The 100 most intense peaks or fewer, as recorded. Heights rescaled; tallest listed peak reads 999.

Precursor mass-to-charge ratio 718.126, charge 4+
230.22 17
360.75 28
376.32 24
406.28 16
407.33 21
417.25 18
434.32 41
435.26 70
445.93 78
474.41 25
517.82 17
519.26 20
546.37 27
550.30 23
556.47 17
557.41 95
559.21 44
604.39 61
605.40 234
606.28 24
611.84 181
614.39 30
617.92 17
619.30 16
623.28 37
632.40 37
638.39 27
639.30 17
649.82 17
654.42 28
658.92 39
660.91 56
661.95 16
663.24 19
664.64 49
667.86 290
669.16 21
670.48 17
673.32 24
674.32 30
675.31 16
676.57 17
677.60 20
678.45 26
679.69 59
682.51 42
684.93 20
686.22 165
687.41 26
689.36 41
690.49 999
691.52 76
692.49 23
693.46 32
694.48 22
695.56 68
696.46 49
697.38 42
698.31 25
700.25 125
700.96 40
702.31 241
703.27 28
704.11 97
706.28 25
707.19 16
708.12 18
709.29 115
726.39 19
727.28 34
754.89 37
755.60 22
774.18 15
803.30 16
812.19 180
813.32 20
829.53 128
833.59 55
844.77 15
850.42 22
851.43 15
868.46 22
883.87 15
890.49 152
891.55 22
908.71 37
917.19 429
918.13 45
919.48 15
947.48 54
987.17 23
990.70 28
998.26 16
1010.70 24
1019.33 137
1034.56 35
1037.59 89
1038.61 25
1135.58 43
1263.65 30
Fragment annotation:
638.39,y4
850.42,y6
812.19,y11^2+
917.19,y13^2+
611.84,y13^3+
990.70,y14^2+
1019.33,y15^2+
557.41,b3
833.59,b5
890.49,b6
1037.59,b7
702.31,b4-18
703.27,b4-18 isotope
851.43,y6 isotope
891.55,b6 isotope
1038.61,b7 isotope
Best hit: [TMT6plex]-QAQYLGM[Oxidation]PINGPFK[TMT6plex]PDHYRY
How sure: 0.99
Modifications: a TMT 6/10/11-plex tag on the N-terminus, oxidation on M7 and a TMT 6/10/11-plex tag on K14; Formula: C127[13C]8H199N31[15N]2O34S; Intensity explained: 28%; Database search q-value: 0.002; Stretches of unproven order: Q1-Q3, Y4-L5, P8-I9, N10-K14, P15-D16, H17-Y20

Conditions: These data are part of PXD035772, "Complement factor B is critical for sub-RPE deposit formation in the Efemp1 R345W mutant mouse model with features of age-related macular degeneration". Material from Mus musculus was analysed. The peptides result from digestion with trypsin. Acquisition: CID on Orbitrap Fusion Lumos. Fragment masses are of low resolution, good to about 0.5 m/z.